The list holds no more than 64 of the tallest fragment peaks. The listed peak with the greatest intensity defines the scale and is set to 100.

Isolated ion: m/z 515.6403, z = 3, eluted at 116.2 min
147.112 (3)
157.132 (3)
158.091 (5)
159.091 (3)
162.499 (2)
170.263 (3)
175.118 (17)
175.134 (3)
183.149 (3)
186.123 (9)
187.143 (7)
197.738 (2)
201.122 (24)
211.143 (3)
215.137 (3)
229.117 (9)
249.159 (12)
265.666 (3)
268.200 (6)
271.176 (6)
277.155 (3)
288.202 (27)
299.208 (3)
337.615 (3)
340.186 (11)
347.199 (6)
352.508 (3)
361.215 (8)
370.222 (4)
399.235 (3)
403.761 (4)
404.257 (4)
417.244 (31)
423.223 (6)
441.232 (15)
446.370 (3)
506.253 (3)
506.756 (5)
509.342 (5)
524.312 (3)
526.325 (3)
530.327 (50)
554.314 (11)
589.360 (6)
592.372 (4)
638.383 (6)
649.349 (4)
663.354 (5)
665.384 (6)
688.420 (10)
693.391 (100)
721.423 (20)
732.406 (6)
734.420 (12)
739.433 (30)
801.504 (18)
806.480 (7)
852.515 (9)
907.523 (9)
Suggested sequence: [Carbamidomethyl]-KLPLETIYLEIR (confidence 0.80); alternatively K[Carbamidomethyl]LPLETIYLEIR (confidence 0.10)
The site of the modification is ambiguous.
Measured neutral mass: 1543.899 Da
Ions assigned for the leading candidate:
y1-NH3: 158.09
y1: 175.12
internal-LP-CO: 183.15
b1: 186.12
internal-TI-CO: 187.14
internal-LP: 211.14
internal-TI: 215.14
internal-IY-CO: 249.16
y4++: 265.67
y2-NH3: 271.18
internal-IY: 277.16
y2: 288.20
b2: 299.21
internal-PLE: 340.19
y5++: 347.20
b6-H2O++: 361.22
b6++: 370.22
y3-H2O: 399.24
y3: 417.24
internal-PLET: 441.23
b4: 509.34
y4: 530.33
internal-PLETI: 554.31
b5: 638.38
y5: 693.39
b6-H2O: 721.42
b6: 739.43
y6: 806.48
b7: 852.52
y7: 907.52

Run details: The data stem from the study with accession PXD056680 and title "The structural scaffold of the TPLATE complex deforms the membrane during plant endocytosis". The analysed material came from Arabidopsis thaliana. The proteins were cleaved with trypsin.